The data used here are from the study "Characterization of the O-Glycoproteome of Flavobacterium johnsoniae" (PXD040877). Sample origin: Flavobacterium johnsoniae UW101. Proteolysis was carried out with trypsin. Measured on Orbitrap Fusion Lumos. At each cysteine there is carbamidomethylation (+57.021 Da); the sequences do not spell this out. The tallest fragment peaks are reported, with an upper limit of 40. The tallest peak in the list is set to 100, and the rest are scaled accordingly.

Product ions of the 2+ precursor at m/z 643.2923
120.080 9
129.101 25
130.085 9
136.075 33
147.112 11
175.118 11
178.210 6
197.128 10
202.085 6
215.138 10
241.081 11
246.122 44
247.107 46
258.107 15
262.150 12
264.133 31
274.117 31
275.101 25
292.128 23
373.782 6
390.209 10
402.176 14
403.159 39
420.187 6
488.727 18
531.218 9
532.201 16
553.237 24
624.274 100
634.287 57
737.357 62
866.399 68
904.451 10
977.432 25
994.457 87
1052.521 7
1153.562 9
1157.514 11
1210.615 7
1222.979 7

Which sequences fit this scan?
QYQELAM[Dioxidation]QSR
Assignment confidence: good, 90%

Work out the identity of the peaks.
136.075 is Y immonium, 175.118 is y1, 258.107 is int. QE, 262.150 is y2, 264.133 is a2, 274.117 is b2-H2O, 275.101 is b2-NH3, 292.128 is b2, 390.209 is y3, 402.176 is b3-H2O, 403.159 is b3-NH3, 420.187 is b3, 488.727 is y8-H2O(2+), 531.218 is b4-H2O, 532.201 is b4-NH3, 553.237 is y4, 624.274 is y5, 634.287 is prec-H2O(2+), 737.357 is y6, 866.399 is y7, 977.432 is y8-NH3, 994.457 is y8, 1157.514 is y9

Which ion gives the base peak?
m/z 624.274: y5, the last 5 residues (AMQSR), charge 1+.

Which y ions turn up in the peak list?
y1, y2, y3, y4, y5, y6, y7, y8 and y9.